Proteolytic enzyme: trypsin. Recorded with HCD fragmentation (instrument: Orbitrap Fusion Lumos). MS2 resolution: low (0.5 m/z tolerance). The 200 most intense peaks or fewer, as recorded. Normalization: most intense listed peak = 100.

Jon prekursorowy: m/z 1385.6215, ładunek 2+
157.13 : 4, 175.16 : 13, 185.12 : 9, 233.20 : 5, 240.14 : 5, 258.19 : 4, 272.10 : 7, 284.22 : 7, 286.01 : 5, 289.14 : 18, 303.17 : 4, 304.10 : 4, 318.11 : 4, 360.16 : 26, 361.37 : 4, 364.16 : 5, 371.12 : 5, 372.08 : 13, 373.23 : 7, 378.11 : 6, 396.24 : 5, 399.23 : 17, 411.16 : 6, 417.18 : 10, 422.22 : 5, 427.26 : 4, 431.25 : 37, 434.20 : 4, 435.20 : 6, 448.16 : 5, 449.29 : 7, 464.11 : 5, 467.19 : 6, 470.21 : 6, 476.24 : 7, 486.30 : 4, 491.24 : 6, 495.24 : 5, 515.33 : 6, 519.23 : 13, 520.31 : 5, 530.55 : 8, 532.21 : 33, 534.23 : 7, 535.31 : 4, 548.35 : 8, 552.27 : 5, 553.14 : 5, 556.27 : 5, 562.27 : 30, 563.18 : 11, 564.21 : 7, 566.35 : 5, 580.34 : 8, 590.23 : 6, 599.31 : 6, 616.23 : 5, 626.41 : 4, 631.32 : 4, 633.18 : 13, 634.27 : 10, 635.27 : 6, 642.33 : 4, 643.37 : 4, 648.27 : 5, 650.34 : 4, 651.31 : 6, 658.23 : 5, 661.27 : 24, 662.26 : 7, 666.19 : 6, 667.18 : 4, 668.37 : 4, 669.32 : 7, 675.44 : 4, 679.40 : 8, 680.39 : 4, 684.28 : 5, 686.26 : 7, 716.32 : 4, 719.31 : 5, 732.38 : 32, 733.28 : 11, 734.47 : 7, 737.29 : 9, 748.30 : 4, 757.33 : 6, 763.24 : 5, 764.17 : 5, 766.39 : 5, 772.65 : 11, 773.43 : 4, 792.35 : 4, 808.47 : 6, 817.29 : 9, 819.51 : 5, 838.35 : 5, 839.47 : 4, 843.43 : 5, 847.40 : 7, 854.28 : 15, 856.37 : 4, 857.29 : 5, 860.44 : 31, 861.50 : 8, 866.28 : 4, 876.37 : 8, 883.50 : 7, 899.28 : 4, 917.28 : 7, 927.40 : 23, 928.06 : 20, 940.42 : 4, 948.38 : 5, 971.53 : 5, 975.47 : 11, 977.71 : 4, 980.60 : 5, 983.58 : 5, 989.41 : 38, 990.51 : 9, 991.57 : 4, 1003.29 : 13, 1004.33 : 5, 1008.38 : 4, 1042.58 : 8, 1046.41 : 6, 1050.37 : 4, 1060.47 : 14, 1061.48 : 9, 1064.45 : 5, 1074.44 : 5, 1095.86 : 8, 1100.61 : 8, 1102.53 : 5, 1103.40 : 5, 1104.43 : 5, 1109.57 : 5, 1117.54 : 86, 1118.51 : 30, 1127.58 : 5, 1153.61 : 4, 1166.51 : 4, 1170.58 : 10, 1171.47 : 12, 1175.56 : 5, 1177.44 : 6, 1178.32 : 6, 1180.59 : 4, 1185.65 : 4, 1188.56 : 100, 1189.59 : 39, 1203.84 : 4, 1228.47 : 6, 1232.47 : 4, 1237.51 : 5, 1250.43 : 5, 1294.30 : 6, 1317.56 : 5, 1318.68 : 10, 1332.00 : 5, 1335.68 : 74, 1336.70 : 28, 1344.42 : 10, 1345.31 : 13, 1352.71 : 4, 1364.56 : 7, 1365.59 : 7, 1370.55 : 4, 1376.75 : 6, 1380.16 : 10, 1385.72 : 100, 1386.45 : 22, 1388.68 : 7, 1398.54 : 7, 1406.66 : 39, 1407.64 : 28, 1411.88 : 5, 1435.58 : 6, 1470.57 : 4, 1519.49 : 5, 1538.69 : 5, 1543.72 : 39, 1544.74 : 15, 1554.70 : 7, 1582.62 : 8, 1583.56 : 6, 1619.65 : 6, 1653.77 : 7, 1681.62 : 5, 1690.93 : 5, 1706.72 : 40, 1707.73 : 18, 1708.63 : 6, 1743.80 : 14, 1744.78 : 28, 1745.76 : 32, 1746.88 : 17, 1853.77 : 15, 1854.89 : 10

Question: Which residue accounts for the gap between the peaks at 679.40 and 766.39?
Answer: It works out to 86.99, which fits serine (S) (residue mass 87.03).

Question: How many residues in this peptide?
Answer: 25 residues long.

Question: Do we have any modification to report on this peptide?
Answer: Yes, this peptide carries trioxidation on C8.

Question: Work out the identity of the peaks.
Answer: 1188.56 -> y12, 1117.54 -> y11, 1335.68 -> y13, 1706.72 -> y16, 1543.72 -> y15, 1406.66 -> y14, 1189.59 -> y12 13C, 989.41 -> y9, 431.25 -> y4, 532.21 -> y5, 732.38 -> y7, 860.44 -> y8, 562.27 -> b5-H2O, 1118.51 -> y11 13C, 1407.64 -> y14 13C, 1336.70 -> y13 13C, 360.16 -> y3, 661.27 -> y6, 927.40 -> y17(2+), 289.14 -> y2, 1707.73 -> y16 13C, 399.23 -> b4-H2O, 1853.77 -> y17, 1544.74 -> y15 13C, 1060.47 -> y10, 175.16 -> y1, 1171.47 -> y12-NH3, 772.65 -> y15(2+), 563.18 -> b5-H2O 13C, 733.28 -> y7 13C, 417.18 -> b4, 1318.68 -> y13-NH3, 1854.89 -> y17 13C, 1170.58 -> y12-H2O or b21(2+), 185.12 -> b2, 990.51 -> y9 13C, 1061.48 -> y10 13C, 1042.58 -> y10-H2O, 861.50 -> y8 13C, 580.34 -> b5, 679.40 -> b6, 1582.62 -> b13, 662.26 -> y6 13C, 917.28 -> b8, 1653.77 -> b14, 1388.68 -> y14-H2O, 272.10 -> y2-NH3, 1364.56 -> b11, 1554.70 -> a13, 1365.59 -> b11 13C, 1435.58 -> b12, 651.31 -> a6, 1583.56 -> b13 13C, 843.43 -> y8-NH3, 766.39 -> b7, 552.27 -> a5, 1064.45 -> b9, 748.30 -> b7-H2O, 680.39 -> b6 13C, 899.28 -> b8-H2O

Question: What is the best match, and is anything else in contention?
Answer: AIMTYVSC(triox)FYHAFAGAEQAETAANR (90%)

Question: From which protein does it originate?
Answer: Alpha-actinin-2 (ACTN2, P35609), residues 244 to 268; number of other genes with the same peptide: 1.

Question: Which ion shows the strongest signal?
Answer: The peak at m/z 1188.56 is assigned to y12, which represents the last 12 residues (AGAEQAETAANR), charge 1+.